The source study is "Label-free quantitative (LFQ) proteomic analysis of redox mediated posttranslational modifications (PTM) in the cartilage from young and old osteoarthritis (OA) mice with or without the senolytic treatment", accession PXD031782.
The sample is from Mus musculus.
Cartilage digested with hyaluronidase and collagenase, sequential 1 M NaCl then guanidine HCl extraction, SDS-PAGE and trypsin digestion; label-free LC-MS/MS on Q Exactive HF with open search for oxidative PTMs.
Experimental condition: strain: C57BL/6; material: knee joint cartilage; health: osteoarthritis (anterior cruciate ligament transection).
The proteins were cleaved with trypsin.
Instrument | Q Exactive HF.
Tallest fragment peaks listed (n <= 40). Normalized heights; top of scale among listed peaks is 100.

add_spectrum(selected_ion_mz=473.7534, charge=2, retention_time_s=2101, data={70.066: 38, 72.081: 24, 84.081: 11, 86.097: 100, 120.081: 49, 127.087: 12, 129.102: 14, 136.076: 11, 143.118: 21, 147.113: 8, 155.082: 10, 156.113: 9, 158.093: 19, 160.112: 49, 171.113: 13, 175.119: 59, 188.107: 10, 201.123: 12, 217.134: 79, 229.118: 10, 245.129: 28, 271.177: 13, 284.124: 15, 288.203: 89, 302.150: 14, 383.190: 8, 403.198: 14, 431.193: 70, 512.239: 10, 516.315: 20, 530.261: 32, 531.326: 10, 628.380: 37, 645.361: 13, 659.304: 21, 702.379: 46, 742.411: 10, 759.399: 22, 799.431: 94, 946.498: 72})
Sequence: PGFEDIIR - tentative
Neutral mass: 945.492 Da
Peak assignments: imm(P) (70.066); imm(L/I) (86.097); imm(F) (120.081); a2 (127.087); b2 (155.082); y1-NH3 (158.093); y1 (175.119); int(DI-CO) (201.123); int(DI) (229.118); y2-NH3 (271.177); y2 (288.203); b3 (302.150); a4 (403.198); b4 (431.193); y4 (516.315); y5 (645.361); b6 (659.304); p (946.498)